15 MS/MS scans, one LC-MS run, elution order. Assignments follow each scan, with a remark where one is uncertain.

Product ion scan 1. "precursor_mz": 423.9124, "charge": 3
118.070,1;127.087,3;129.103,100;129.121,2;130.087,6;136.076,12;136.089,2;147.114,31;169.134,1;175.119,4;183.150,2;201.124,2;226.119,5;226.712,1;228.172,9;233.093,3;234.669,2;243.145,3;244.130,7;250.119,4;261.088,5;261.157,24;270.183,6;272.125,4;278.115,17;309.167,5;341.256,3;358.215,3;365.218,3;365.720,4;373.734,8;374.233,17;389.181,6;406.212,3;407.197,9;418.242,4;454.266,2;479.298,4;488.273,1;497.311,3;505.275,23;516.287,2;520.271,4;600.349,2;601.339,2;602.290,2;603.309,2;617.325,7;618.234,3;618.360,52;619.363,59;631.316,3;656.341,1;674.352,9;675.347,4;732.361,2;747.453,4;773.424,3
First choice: AKTPVVGPSNTAK [0.90]
Calculated monoisotopic mass: 1268.7089 Da
Share of listed intensity explained: 35%
Bonds covered: 5 of 12
Protein: Branched-chain amino acid ABC transporter substrate-binding protein (C3Y92_17535, A0A4P6HNW2)
Position in protein: 117-129
Precursor neutral mass: 1268.715 Da
Annotated peaks: 147.114 = y1; 520.271 = y5; 617.325 = y6; 309.167 = y6++; 674.352 = y7; 773.424 = y8; 497.311 = b5; 129.103 = y1-H2O; 130.087 = y1-NH3; 201.124 = y2-NH3; 656.341 = y7-H2O; 479.298 = b5-H2O; 418.242 = parent-NH3+++

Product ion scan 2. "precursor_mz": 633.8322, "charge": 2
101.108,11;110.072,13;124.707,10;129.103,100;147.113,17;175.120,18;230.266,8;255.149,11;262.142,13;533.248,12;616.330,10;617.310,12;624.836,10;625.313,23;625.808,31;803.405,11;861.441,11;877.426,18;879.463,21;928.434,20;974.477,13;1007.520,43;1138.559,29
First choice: KMGAAGVFDKDK [0.99]
Calculated monoisotopic mass: 1265.6438 Da
Share of listed intensity explained: 62%
Bonds covered: 6 of 11
Protein: 3-isopropylmalate dehydratase large subunit (leuC, A0A4P6HQ03)
Position in protein: 48-59
Precursor neutral mass: 1265.650 Da
Annotated peaks: 147.113 = y1; 262.142 = y2; 879.463 = y8; 1007.520 = y10; 1138.559 = y11; 877.426 = b9; 129.103 = y1-H2O; 861.441 = y8-H2O; 101.108 = a1; 625.313 = parent-NH3++

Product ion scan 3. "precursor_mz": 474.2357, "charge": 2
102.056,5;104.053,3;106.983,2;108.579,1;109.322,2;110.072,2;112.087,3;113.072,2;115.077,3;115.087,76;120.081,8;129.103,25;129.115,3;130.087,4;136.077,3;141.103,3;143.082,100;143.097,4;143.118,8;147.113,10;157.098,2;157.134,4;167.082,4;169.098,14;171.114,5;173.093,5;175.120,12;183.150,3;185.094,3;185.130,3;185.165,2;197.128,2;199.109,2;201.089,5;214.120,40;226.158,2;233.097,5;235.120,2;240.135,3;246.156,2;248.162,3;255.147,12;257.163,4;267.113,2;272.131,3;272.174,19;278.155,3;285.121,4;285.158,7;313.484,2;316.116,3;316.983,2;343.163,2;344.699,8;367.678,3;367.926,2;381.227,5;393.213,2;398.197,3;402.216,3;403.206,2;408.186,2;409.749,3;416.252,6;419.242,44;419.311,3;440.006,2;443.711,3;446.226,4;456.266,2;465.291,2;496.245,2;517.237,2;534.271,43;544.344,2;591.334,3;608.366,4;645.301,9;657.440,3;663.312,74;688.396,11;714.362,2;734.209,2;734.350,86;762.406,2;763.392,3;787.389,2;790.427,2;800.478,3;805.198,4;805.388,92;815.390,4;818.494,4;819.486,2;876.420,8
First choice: AAAAEDFPR [0.99]
Calculated monoisotopic mass: 946.4508 Da
Share of listed intensity explained: 73%
Bonds covered: 8 of 8
Protein: Acyl-CoA synthetase (C3Y92_09050, A0A4P6HLD0)
Position in protein: 176-184
Precursor neutral mass: 946.457 Da
Annotated peaks: 175.120 = y1; 272.174 = y2; 419.242 = y3; 534.271 = y4; 663.312 = y5; 734.350 = y6; 367.678 = y6++; 805.388 = y7; 876.420 = y8; 143.082 = b2; 214.120 = b3; 285.158 = b4; 255.147 = y2-NH3; 402.216 = y3-NH3; 517.237 = y4-NH3; 645.301 = y5-H2O; 115.087 = a2; 257.163 = a4; 173.093 = int(AE-CO); 201.089 = int(AE); 316.116 = int(AED); 343.163 = int(AAAE); 102.056 = immonium E; 112.087 = immonium R-NH3; 120.081 = immonium F; 129.115 = immonium R

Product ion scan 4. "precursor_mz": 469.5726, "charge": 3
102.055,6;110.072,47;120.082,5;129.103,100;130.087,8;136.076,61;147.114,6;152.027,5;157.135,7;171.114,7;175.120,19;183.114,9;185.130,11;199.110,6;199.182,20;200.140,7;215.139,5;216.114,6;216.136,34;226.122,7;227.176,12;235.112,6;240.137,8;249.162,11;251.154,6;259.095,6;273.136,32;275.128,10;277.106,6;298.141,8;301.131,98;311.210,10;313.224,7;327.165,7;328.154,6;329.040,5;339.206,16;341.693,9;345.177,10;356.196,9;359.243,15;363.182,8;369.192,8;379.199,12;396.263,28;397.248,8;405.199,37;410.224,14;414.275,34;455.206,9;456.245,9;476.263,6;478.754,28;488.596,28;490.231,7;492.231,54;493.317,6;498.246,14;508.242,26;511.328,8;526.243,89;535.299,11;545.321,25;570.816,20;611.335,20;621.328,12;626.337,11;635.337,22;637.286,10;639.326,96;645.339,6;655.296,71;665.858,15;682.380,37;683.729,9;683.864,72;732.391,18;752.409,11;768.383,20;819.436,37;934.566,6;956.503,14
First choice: HYPGAIIYSKEE [0.99]
Calculated monoisotopic mass: 1405.6878 Da
Share of listed intensity explained: 52%
Bonds covered: 8 of 11
Protein: protein-glutamate O-methyltransferase (C3Y92_05190, A0A4P6HNE5)
Position in protein: 281-292
Precursor neutral mass: 1405.696 Da
Annotated peaks: 277.106 = y2; 405.199 = y3; 492.231 = y4; 655.296 = y5; 328.154 = y5++; 768.383 = y6; 301.131 = b2; 455.206 = b4; 526.243 = b5; 639.326 = b6; 752.409 = b7; 259.095 = y2-H2O; 637.286 = y5-H2O; 621.328 = b11-H2O++; 273.136 = a2; 498.246 = a5; 611.335 = a6; 157.135 = int(AI-CO); 185.130 = int(AI); 199.182 = int(II-CO); 216.136 = int(SK); 227.176 = int(II); 339.206 = int(PGAI); 345.177 = int(SKE); 379.199 = int(YSK); 508.242 = int(YSKE); 102.055 = immonium E; 110.072 = immonium H; 136.076 = immonium Y
Probable co-eluting peptide: KALTPPEALHHHWLAR/4 at m/z 470.02, with 175.120 = y1; 200.140 = b2; 313.224 = b3; 359.243 = y3; 414.275 = b4; 511.328 = b5; 545.321 = y4; 682.380 = y5; 819.436 = y6; 956.503 = y7

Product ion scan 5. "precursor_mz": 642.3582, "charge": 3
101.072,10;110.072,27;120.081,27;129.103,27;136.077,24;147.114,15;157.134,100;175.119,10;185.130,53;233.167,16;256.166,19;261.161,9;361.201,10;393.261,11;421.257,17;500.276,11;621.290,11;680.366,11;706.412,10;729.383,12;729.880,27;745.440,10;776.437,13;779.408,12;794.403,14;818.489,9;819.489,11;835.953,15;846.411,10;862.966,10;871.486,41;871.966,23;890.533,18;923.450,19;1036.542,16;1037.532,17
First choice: AIALVHNGIIENYQEIK [0.99]
Calculated monoisotopic mass: 1924.0418 Da
Share of listed intensity explained: 56%
Bonds covered: 9 of 16
Protein: Glutamine--fructose-6-phosphate aminotransferase [isomerizing] (glmS, A0A4P6HLN2)
Position in protein: 95-111
Precursor neutral mass: 1924.053 Da
Annotated peaks: 147.114 = y1; 680.366 = y5; 794.403 = y6; 923.450 = y7; 1036.542 = y8; 729.383 = y12++; 185.130 = b2; 256.166 = b3; 776.437 = b8; 129.103 = y1-H2O; 500.276 = y4-NH3; 157.134 = a2; 421.257 = int(ALVH); 101.072 = immonium Q; 110.072 = immonium H; 136.077 = immonium Y

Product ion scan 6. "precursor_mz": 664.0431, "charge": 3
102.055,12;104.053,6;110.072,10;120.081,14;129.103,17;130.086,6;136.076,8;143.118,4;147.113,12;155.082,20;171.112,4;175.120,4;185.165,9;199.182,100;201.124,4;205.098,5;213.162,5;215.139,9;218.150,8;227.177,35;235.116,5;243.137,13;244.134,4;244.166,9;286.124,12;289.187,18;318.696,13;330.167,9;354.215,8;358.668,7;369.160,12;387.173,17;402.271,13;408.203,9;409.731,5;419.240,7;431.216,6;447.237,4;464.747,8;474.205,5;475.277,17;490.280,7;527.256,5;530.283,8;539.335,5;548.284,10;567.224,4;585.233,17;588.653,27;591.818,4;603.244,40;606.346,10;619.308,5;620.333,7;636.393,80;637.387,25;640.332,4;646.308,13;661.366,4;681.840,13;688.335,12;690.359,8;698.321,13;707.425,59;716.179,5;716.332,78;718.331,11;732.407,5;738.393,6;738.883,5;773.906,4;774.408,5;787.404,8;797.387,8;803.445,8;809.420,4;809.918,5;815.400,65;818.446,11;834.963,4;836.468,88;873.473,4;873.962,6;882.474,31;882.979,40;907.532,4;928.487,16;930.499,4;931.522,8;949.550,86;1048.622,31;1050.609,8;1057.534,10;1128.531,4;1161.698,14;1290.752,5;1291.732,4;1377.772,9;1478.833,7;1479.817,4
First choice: LIPGMTSELVIEAPHIAAK [0.99]
Calculated monoisotopic mass: 1989.0969 Da
Share of listed intensity explained: 64%
Bonds covered: 15 of 18
Protein: Sulfide/dihydroorotate dehydrogenase-like FAD/NAD-binding protein (C3Y92_04745, A0A4P6HHU1)
Position in protein: 11-29
Precursor neutral mass: 1989.107 Da
Annotated peaks: 147.113 = y1; 218.150 = y2; 289.187 = y3; 402.271 = y4; 539.335 = y5; 636.393 = y6; 318.696 = y6++; 707.425 = y7; 354.215 = y7++; 836.468 = y8; 949.550 = y9; 475.277 = y9++; 1048.622 = y10; 1161.698 = y11; 1290.752 = y12; 1377.772 = y13; 1478.833 = y14; 882.474 = y17++; 588.653 = y17+++; 227.177 = b2; 129.103 = y1-H2O; 130.086 = y1-NH3; 201.124 = y2-NH3; 818.446 = y8-H2O; 409.731 = y8-H2O++; 931.522 = y9-H2O; 873.473 = y17-H2O++; 873.962 = y17-NH3++; 930.499 = y18-NH3++; 199.182 = a2; 155.082 = int(PG); 185.165 = int(LV-CO); 213.162 = int(LV); 215.139 = int(EL-CO); 243.137 = int(EL); 286.124 = int(PGM); 330.167 = int(SEL); 387.173 = int(PGMT); 419.240 = int(APHI); 431.216 = int(TSEL); 474.205 = int(PGMTS); 490.280 = int(PHIAA); 603.244 = int(PGMTSE); 102.055 = immonium E; 104.053 = immonium M; 110.072 = immonium H; 882.979 = y17++ isotope

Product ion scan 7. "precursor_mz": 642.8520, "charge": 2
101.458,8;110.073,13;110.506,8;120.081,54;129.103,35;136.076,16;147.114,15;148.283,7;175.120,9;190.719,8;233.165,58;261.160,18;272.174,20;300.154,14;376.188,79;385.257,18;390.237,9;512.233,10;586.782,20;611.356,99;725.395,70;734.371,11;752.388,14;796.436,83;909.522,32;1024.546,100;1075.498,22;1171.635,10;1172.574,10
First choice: LFDLANPELPR [0.99]
Calculated monoisotopic mass: 1283.6874 Da
Share of listed intensity explained: 75%
Bonds covered: 8 of 10
Protein: DNA helicase UvrD (C3Y92_02920, A0A4P6HH00)
Position in protein: 580-590
Precursor neutral mass: 1283.689 Da
Annotated peaks: 175.120 = y1; 272.174 = y2; 385.257 = y3; 611.356 = y5; 725.395 = y6; 796.436 = y7; 909.522 = y8; 1024.546 = y9; 261.160 = b2; 376.188 = b3; 233.165 = a2; 300.154 = int(DLA); 120.081 = immonium F

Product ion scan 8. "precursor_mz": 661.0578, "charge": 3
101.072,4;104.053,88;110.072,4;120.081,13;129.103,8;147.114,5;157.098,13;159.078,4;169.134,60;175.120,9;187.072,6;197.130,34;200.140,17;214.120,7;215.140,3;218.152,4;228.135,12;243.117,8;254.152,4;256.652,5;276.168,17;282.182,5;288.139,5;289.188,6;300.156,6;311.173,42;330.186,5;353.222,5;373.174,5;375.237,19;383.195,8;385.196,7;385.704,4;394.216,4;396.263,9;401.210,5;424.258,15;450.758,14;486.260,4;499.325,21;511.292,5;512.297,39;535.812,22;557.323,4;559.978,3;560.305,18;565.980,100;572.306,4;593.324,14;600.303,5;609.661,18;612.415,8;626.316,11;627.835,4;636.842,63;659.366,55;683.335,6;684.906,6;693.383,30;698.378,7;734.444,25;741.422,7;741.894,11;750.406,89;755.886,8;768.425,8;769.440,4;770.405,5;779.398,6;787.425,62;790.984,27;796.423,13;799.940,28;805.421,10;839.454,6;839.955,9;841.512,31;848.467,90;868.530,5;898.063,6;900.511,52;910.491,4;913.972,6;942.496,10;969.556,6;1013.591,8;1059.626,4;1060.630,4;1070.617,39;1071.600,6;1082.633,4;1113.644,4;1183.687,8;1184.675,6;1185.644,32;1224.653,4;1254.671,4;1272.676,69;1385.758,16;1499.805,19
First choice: ADLTIVRVPGAFEIPLAAK [0.90]
Calculated monoisotopic mass: 1980.1408 Da
Share of listed intensity explained: 13%
Bonds covered: 11 of 18
Protein: 6,7-dimethyl-8-ribityllumazine synthase (ribH, A0A4P6I4W3)
Position in protein: 49-67
Precursor neutral mass: 1980.152 Da
Annotated peaks: 147.114 = y1; 218.152 = y2; 289.188 = y3; 499.325 = y5; 612.415 = y6; 1113.644 = y11; 557.323 = y11++; 684.906 = y13++; 734.444 = y14++; 790.984 = y15++; 841.512 = y16++; 898.063 = y17++; 187.072 = b2; 300.156 = b3; 401.210 = b4; 868.530 = b8; 129.103 = y1-H2O; 200.140 = y2-H2O; 383.195 = b4-H2O; 159.078 = a2; 120.081 = immonium F
Probable co-eluting peptide: VGMPVNLSDGLLQFHVTR/3 at m/z 661.69, with 157.098 = b2; 175.120 = y1; 276.168 = y2; 288.139 = b3; 375.237 = y3; 385.196 = b4; 512.297 = y4; 659.366 = y5; 787.425 = y6; 900.511 = y7; 1013.591 = y8; 1070.617 = y9; 1185.644 = y10; 1272.676 = y11; 1385.758 = y12; 1499.805 = y13

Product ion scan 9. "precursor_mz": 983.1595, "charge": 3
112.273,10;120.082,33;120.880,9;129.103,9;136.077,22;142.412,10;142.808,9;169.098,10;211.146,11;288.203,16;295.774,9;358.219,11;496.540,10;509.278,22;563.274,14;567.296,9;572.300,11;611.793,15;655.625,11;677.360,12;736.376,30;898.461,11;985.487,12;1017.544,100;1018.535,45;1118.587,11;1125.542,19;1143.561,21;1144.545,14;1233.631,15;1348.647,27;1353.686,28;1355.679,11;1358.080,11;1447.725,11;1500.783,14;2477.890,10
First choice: LYDAANHLSASPIFVDDTPAITTMDLR [0.90]
Calculated monoisotopic mass: 2946.4433 Da
Share of listed intensity explained: 71%
Bonds covered: 11 of 26
Protein: Replicative DNA helicase (C3Y92_12510, A0A4V0YQZ3)
Position in protein: 305-331
Precursor neutral mass: 2946.457 Da
Annotated peaks: 288.203 = y2; 736.376 = y6; 1017.544 = y9; 509.278 = y9++; 1118.587 = y10; 1233.631 = y11; 1348.647 = y12; 1447.725 = y13; 898.461 = b8; 985.487 = b9; 1143.561 = b11; 1353.686 = b13; 677.360 = b13++; 1500.783 = b14; 1125.542 = b11-H2O; 563.274 = b11-H2O++; 611.793 = b12-H2O++; 169.098 = int(PA); 211.146 = int(PI); 358.219 = int(PIF); 120.082 = immonium F; 136.077 = immonium Y

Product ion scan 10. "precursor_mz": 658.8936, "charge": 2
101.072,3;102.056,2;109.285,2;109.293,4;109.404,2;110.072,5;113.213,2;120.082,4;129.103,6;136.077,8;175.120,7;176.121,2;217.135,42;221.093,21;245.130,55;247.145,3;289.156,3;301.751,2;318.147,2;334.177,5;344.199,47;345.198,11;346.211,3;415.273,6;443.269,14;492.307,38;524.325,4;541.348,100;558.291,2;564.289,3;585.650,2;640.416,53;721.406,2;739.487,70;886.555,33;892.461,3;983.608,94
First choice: YGIPFVVPVAVR [0.99]
Calculated monoisotopic mass: 1315.7652 Da
Share of listed intensity explained: 90%
Bonds covered: 7 of 11
Protein: ABC transporter substrate-binding protein (C3Y92_10905, A0A4P6HKE9)
Position in protein: 127-138
Precursor neutral mass: 1315.773 Da
Annotated peaks: 175.120 = y1; 541.348 = y5; 640.416 = y6; 739.487 = y7; 886.555 = y8; 983.608 = y9; 492.307 = y9++; 221.093 = b2; 334.177 = b3; 524.325 = y5-NH3; 217.135 = int(PF-CO); 245.130 = int(PF); 247.145 = int(FV); 344.199 = int(PFV); 346.211 = int(FVV); 443.269 = int(PFVV); 120.082 = immonium F; 136.077 = immonium Y

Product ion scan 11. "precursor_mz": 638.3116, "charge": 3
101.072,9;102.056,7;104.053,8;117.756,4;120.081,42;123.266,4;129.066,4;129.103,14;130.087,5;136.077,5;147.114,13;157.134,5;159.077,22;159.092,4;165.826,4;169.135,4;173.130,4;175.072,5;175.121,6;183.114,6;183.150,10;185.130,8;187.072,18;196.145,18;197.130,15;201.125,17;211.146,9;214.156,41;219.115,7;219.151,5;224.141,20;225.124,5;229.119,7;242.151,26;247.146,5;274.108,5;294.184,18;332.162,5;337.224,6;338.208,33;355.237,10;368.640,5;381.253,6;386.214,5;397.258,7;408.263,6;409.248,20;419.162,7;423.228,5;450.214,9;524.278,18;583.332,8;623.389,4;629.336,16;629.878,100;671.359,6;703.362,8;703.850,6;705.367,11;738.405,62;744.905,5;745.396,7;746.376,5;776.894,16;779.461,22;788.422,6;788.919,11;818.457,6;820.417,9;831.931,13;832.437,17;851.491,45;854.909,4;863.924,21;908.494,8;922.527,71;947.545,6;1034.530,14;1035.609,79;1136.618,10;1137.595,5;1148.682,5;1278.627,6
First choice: DASSFELIRDLTDAGM(+15.99)R [0.90]
Calculated monoisotopic mass: 1911.8996 Da
Share of listed intensity explained: 19%
Bonds covered: 6 of 16
Protein: UDP-glucose 6-dehydrogenase (C3Y92_12650, A0A4P6I2H5)
Position in protein: 337-353
Precursor neutral mass: 1911.913 Da
Annotated peaks: 175.121 = y1; 450.214 = y4; 703.362 = y12++; 776.894 = y13++; 820.417 = y14++; 863.924 = y15++; 187.072 = b2; 274.108 = b3; 386.214 = y4-CH4SO; 671.359 = y12-CH4SO++; 831.931 = y15-CH4SO++; 854.909 = y15-H2O++; 159.077 = a2; 102.056 = immonium E; 104.053 = immonium M; 120.081 = immonium F; 832.437 = y15-CH4SO++ isotope
Probable co-eluting peptide: QLLALTLTEFK/2 at m/z 638.89, with 147.114 = y1; 242.151 = b2; 294.184 = y2; 355.237 = b3; 423.228 = y3; 524.278 = y4; 738.405 = y6; 851.491 = y7; 922.527 = y8; 1035.609 = y9

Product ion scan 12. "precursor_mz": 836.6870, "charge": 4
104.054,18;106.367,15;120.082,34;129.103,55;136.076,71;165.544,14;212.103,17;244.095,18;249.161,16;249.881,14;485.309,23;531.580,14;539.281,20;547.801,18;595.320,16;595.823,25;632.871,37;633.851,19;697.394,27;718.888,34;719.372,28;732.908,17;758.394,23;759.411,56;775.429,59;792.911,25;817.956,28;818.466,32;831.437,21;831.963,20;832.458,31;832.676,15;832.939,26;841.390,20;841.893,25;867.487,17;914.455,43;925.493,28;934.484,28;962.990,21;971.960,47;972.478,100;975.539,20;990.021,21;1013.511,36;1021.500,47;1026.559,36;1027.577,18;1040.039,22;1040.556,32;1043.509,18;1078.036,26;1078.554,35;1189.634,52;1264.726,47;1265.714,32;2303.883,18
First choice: DTFEAHHKVSITEDAIIAAAELSDRYITAR [0.60]
Precursor neutral mass: 3342.719 Da
Annotated peaks: 547.801 = y9++; 718.888 = y13++; 775.429 = y14++; 831.963 = y15++; 867.487 = y16++; 1040.039 = y19++; 1189.634 = y22++; 841.390 = b15++; 539.281 = y9-NH3++; 120.082 = immonium F; 136.076 = immonium Y; 832.458 = y15++ isotope; 841.893 = b15++ isotope

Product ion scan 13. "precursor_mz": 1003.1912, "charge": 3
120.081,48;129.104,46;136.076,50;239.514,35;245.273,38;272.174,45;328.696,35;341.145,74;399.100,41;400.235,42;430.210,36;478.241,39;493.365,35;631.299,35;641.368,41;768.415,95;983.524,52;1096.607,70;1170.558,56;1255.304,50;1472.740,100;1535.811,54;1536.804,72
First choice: METTLDEQGRVVIPQDVLNDLGLAPGAR [0.60]
Precursor neutral mass: 3006.552 Da
Annotated peaks: 400.235 = y4; 641.368 = y7; 983.524 = y10; 1096.607 = y11; 1535.811 = y15; 768.415 = y15++; 1472.740 = b13; 341.145 = int(PQD); 1536.804 = y15 isotope

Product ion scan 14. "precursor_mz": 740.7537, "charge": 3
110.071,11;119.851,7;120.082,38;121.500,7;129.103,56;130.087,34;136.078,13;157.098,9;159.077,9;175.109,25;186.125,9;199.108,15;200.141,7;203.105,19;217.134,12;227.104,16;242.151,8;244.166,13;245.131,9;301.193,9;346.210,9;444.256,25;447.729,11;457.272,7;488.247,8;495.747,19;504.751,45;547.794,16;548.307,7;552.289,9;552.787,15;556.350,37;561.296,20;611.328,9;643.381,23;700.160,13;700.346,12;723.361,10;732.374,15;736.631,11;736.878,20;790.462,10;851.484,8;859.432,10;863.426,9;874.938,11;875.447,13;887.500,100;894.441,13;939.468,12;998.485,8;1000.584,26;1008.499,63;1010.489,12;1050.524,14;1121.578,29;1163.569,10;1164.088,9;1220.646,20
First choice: QLDRYFANIVLPFSPIAQK [0.90]
Calculated monoisotopic mass: 2219.2103 Da
Share of listed intensity explained: 61%
Bonds covered: 9 of 18
Protein: MBL fold metallo-hydrolase (C3Y92_04040, A0A4P6HJ40)
Position in protein: 189-207
Precursor neutral mass: 2219.239 Da
Annotated peaks: 346.210 = y3; 556.350 = y5; 643.381 = y6; 887.500 = y8; 444.256 = y8++; 1000.584 = y9; 242.151 = b2; 894.441 = b7; 447.729 = b7++; 1008.499 = b8; 504.751 = b8++; 1121.578 = b9; 561.296 = b9++; 1220.646 = b10; 129.103 = y1-H2O; 130.087 = y1-NH3; 495.747 = b8-H2O++; 552.289 = b9-H2O++; 552.787 = b9-NH3++; 217.134 = int(PF-CO); 245.131 = int(PF); 120.082 = immonium F; 136.078 = immonium Y

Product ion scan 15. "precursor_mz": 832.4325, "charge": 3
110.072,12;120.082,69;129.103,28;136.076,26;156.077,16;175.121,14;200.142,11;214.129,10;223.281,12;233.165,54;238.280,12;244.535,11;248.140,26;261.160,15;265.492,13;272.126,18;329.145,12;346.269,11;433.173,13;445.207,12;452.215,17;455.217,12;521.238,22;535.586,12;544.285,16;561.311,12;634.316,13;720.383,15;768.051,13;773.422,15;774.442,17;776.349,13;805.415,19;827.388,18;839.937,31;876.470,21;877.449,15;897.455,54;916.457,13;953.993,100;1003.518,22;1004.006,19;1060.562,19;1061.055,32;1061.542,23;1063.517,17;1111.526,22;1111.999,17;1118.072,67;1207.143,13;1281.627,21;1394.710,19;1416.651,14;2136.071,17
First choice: FLDNVIDASRYPLDQITEMVR [0.90]
Calculated monoisotopic mass: 2494.2526 Da
Share of listed intensity explained: 49%
Bonds covered: 9 of 20
Protein: Ribonucleoside-diphosphate reductase (C3Y92_19175, A0A4P6HQG1)
Position in protein: 682-702
Precursor neutral mass: 2494.276 Da
Annotated peaks: 175.121 = y1; 876.470 = y7; 839.937 = y14++; 897.455 = y15++; 953.993 = y16++; 1003.518 = y17++; 1060.562 = y18++; 1118.072 = y19++; 261.160 = b2; 1111.526 = b19++; 544.285 = y9-NH3++; 233.165 = a2; 329.145 = int(DNV); 120.082 = immonium F; 136.076 = immonium Y; 1061.055 = y18++ isotope

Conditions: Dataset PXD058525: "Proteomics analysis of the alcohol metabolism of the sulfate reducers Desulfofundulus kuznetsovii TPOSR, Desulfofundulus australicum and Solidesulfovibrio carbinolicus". Label-free proteomics of sulfate-reducing bacteria grown on different alcohols as electron donors, with lactate as a non-alcohol control, to identify the alcohol dehydrogenases and aldehyde oxidoreductases used. Desulfofundulus kuznetsovii TPOSR was grown on methanol, ethanol, propanediols, butanol, pentanol and heptanol, with and without cobalt and vitamin B12. Desulfofundulus australicum and Solidesulfovibrio carbinolicus were grown on methanol, ethanol and lactate, in biological triplicates. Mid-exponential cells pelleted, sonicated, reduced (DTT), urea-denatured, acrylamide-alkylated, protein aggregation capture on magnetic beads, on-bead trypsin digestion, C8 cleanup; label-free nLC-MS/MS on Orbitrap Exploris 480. The proteins were cleaved with trypsin. MS instrument: Orbitrap Exploris 480 | fragmentation: HCD.